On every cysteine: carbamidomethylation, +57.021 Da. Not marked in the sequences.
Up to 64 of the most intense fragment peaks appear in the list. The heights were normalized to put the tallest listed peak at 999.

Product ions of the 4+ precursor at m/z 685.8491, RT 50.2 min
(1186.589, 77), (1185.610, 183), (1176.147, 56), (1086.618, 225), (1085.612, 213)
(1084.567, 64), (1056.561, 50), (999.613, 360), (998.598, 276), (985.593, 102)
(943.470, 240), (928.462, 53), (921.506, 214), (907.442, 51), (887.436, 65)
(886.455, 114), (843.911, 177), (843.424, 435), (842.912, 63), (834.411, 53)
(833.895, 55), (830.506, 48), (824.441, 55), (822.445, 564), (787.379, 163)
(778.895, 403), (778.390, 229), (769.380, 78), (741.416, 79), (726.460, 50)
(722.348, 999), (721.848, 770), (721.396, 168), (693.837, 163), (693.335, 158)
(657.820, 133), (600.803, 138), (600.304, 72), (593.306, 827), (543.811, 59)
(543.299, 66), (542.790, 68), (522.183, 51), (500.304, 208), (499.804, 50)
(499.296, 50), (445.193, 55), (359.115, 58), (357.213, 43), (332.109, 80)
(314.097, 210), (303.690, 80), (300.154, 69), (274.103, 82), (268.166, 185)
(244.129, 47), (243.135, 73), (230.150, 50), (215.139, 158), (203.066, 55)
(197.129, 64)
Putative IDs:
1. DSEIDKVVGLELGADDYVTKPYSAR, 0.99
Modified residues: none
Formula: C120H190N30O43
Calculated monoisotopic mass: 2739.3603 Da
Error: +2.5 ppm
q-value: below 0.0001
Species: Amycolatopsis mediterranei
Neutral mass: 2739.367 Da
Order taken from the database: D1-S2, D5-V7, P21-R25
Ion assignments:
- b2, 203.066
- internal-EI-CO, 215.139
- internal-TK, 230.150
- internal-EI, 243.135
- internal-DK, 244.129
- internal-GLE, 300.154
- b3-H2O, 314.097
- b3, 332.109
- internal-IDK, 357.213
- b4, 445.193
- y9++, 542.790
- y5, 593.306
- y10++, 600.304
- y11++, 657.820
- y12++, 693.335
- y12++ iso1, 693.837
- y6, 721.396
- y13++, 721.848
- y13++ iso1, 722.348
- b7-H2O, 769.380
- y14++, 778.390
- y14++ iso1, 778.895
- b7, 787.379
- y7, 822.445
- y15-H2O++, 833.895
- y15-NH3++, 834.411
- y15++, 842.912
- b8, 886.455
- y8, 921.506
- b9, 943.470
- b10, 1056.561
- y9, 1084.567
- b11, 1185.610

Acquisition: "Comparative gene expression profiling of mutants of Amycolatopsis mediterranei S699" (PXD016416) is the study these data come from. The sample originates from Amycolatopsis mediterranei S699. Experimental condition: material: cells. Proteolytic enzyme: trypsin. Instrument used: Q Exactive.